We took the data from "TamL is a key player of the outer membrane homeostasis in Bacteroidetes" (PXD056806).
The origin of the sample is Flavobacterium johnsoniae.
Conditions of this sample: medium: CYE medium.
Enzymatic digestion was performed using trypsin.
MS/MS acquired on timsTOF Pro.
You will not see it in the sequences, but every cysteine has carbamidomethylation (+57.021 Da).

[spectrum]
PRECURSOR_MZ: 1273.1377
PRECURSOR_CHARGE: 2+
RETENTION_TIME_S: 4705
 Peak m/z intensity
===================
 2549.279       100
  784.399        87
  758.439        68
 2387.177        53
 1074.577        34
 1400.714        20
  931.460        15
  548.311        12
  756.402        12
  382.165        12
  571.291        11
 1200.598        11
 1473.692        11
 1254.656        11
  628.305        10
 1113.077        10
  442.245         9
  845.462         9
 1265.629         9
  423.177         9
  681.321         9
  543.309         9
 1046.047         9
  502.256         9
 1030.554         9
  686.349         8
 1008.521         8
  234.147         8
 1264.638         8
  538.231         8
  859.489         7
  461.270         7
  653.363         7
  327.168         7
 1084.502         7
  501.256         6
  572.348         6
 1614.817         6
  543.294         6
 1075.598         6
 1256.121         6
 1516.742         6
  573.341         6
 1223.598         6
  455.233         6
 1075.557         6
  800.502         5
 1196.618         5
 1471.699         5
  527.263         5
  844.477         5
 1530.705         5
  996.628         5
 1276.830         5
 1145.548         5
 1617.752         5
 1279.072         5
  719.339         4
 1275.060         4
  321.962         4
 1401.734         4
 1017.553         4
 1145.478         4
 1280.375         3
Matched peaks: 234.147 (y2 +SK); 461.270 (y4 +QV); 548.311 (y5 +S); 758.439 (y7 +PL); 859.489 (y8 +T); 1017.553 (y10 +SA); 1074.577 (y11 +G); 1400.714 (y13 +YY); 1614.817 (y15 +VD); 2387.177 (y23); 327.168 (b4); 571.291 (b6 +ML); 628.305 (b7 +G); 784.399 (b9 +GV); 931.460 (b10 +F); 1030.554 (b11 +V); 1145.548 (b12 +D); 1471.699 (b14 +YY); 543.294 (a6); 756.402 (a9); 1264.638 (precursor-NH3++); 527.263 (internal PAMLGG)
Ranking: {"ASPAMLGGVFVDYYGSATPLSQVSK": 0.99}
PTMs: none
Molecular formula: C115H177N27O36S
Calculated mass: 2544.2570 Da
Precursor mass error: +1.5 ppm
Matched intensity: 51%
Backbone bonds with an ion: 15 of 24
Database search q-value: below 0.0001
Source protein: Ribosome-recycling factor (frr, A5FMF6)
Precursor neutral mass: 2544.261 Da
Order taken from the database: A1-S2, P3-A4, M5-L6, G8-V9, S16-A17, P19-L20, Q22-V23, S24-K25